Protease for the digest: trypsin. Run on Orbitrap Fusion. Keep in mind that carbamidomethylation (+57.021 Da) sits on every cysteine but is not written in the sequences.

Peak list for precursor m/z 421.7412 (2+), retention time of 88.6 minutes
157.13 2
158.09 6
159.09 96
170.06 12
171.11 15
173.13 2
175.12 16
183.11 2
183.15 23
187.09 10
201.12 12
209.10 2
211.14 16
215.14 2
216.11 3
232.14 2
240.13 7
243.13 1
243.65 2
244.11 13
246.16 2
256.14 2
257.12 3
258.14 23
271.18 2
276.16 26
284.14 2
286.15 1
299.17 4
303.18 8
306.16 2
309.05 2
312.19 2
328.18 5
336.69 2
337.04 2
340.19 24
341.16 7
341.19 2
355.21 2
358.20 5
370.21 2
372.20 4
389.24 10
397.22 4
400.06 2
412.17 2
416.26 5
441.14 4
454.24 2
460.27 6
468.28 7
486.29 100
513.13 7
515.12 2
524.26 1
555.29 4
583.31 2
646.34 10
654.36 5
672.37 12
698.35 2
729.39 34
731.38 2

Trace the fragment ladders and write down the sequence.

The precursor at m/z 421.7412 with charge 2+ has a neutral mass of 841.468 Da.

y ladder from the C-terminus, baseline water + proton = 19.018:
y2 276.16: +257.14 = possibly E + K, or R + T (order not shown)
y3 389.24: +113.08 = L/I
y4 486.29: +97.05 = P
y5 672.37: +186.08 = W
y6 729.39: +57.02 = G
How far from the last y ion to MH+? 113.09 = L/I

b series, read from the N-terminus, starting from a proton (1.007):
b2 171.11: +170.10 = possibly A + V, or G + L/I (order not shown)
b4 454.24: +283.13 = possibly P + W (order not shown)
The last b ion falls 370.22 short of MH+ minus water, which corresponds to an unresolved gap

That gives LGWPL[257.14]; these steps do not settle the rest. L stands for leucine or isoleucine, which have the same mass.

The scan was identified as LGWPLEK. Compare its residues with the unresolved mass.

Gap 257.14 -> EK (257.138)
Calculated mass 841.470 Da; observed 841.468 Da.

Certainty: 0.99
Annotation:
| m/z | ion |
|---|---|
| 159.09 | imm. W |
| 171.11 | b2 |
| 183.15 | int(PL-CO) |
| 211.14 | int(PL) |
| 215.14 | int(LE-CO) |
| 216.11 | int(GW-CO) |
| 243.13 | int(LE) |
| 243.65 | y4^2+ |
| 244.11 | int(GW) |
| 256.14 | int(WP-CO) |
| 258.14 | y2-H2O |
| 276.16 | y2 |
| 284.14 | int(WP) |
| 328.18 | y5-NH3^2+ |
| 336.69 | y5^2+ |
| 340.19 | int(PLE) |
| 341.16 | int(GWP) |
| 389.24 | y3 |
| 397.22 | int(WPL) |
| 454.24 | b4 |
| 468.28 | y4-H2O |
| 486.29 | y4 |
| 654.36 | y5-H2O |
| 672.37 | y5 |
| 729.39 | y6 |